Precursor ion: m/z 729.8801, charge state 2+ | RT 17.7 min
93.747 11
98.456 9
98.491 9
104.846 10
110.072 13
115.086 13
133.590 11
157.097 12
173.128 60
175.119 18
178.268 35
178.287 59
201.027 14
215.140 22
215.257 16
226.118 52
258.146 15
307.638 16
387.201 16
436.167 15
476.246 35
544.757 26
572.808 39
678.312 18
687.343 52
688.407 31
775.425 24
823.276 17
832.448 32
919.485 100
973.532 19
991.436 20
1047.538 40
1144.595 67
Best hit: SLNPQSGSLVTAER
How sure: 0.99
Monoisotopic mass: 1457.7474 Da | Precursor error: -1.2 ppm | Backbone bonds with an ion: 8 of 13 | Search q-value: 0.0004 | Taxon: Homo sapiens | Stretches of unproven order: S1-N3, L9-V10, T11-E13
Peak labels:
- 173.128: a_2
- 175.119: y_1
- 226.118: internal PQ
- 258.146: internal GSL
- 476.246: y_4
- 572.808: y_11²⁺
- 688.407: y_6
- 775.425: y_7
- 832.448: y_8
- 919.485: y_9
- 1047.538: y_10
- 1144.595: y_11

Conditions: The biological source of the sample is Homo sapiens. Recorded for this sample: material: conditioned medium; strain: leader subpopulation. Digestion was done with trypsin. Fragmentation by HCD; spectra measured on Thermo Orbitrap Fusion Lumos Tribrid.